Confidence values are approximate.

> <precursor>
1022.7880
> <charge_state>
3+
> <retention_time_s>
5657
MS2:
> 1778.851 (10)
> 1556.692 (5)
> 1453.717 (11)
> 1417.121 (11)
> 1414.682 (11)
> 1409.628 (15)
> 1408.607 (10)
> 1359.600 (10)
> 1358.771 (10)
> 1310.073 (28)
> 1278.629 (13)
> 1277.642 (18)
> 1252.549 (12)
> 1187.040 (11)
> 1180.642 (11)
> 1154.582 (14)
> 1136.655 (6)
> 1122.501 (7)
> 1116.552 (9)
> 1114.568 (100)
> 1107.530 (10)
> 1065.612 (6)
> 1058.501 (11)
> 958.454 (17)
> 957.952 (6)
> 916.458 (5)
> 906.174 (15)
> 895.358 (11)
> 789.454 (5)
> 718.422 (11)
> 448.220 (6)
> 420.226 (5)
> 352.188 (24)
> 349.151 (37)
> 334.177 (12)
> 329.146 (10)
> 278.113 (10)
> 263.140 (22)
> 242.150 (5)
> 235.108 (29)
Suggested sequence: AYNVDMEEAEHSFEHYPTFAQFFTR 0.90
Mods: none; Chemical formula: C140H188N34O43S; Precursor mass error: +4.3 ppm; Matched intensity: 55%; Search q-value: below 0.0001; Protein: Phosphatidylserine decarboxylase proenzyme (psd, Q1D614); Neutral mass: 3065.342 Da; Stretches of unproven order: A1-Y2, E8-E10, H11-E14, P17-T18, F19-R25
Annotation: y7 at 916.458 | y9 at 1114.568 | y10 at 1277.642 | y11 at 1414.682 | y15^2 at 957.952 | y18^2 at 1122.501 | y19^2 at 1187.040 | y20^2 at 1252.549 | y21^2 at 1310.073 | y22^2 at 1359.600 | b2 at 235.108 | b3 at 349.151 | b4 at 448.220 | b15^2 at 895.358 | a4 at 420.226 | internal YN at 278.113 | internal NVD at 329.146

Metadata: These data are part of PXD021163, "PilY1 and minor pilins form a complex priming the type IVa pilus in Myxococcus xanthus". Sample species: Myxococcus xanthus DK 1622. Cells lysed in 2% SLS at 95 °C, reduced (TCEP), alkylated (iodoacetamide), acetone precipitated, trypsin digested, C18 desalted; nanoLC C18 120 min gradient on Q Exactive Plus, data-dependent MS/MS, label-free quantification (iBAQ). Experimental condition: strain: DK1622 derivative. The peptides come from proteins digested with trypsin.